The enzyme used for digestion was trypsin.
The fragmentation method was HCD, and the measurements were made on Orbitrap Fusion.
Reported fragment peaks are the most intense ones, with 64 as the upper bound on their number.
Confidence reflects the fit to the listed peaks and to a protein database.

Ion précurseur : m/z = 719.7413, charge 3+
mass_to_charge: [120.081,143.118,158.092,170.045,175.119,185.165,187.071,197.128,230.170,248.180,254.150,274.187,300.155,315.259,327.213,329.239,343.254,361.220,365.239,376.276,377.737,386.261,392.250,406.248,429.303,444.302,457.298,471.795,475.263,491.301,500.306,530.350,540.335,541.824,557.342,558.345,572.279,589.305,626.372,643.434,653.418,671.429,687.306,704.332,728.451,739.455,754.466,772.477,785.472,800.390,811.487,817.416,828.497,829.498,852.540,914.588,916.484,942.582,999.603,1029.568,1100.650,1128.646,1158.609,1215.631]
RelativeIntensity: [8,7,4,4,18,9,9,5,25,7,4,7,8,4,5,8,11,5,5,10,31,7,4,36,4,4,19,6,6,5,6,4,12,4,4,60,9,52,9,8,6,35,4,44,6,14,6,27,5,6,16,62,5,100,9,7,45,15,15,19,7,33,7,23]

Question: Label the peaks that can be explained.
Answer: 175.12 y_1 +R | 274.19 y_2 +V | 361.22 y_3 +S | 475.26 y_4 +N | 589.31 y_5 +N | 704.33 y_6 +D | 817.42 y_7 +L | 916.48 y_8 +V | 1029.57 y_9 +L | 1158.61 y_10 +E | 1215.63 y_11 +G | 329.24 b_1 +[+229.1629]-V | 386.26 b_2 +G | 457.30 b_3 +A | 558.35 b_4 +T | 671.43 b_5 +L | 772.48 b_6 +T | 829.50 b_7 +G | 942.58 b_8 +I | 999.60 b_9 +G | 1128.65 b_10 +E | 158.09 y_1-NH3 | 572.28 y_5-NH3 | 687.31 y_6-NH3 | 800.39 y_7-NH3 | 540.34 b_4-H2O | 653.42 b_5-H2O | 754.47 b_6-H2O | 811.49 b_7-H2O | 429.30 a_3 | 530.35 a_4 | 643.43 a_5 | 914.59 a_8 | 1100.65 a_10 | 187.07 internal GE | 300.16 internal IGE | 230.17 whole tag

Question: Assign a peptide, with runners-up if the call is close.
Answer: [+229.1629]-VGATLTGIGELVLDNNSVR - almost certain, 99%

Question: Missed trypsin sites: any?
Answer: Zero.

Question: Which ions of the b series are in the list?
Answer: b1, b2, b3, b4, b5, b6, b7, b8, b9 and b10.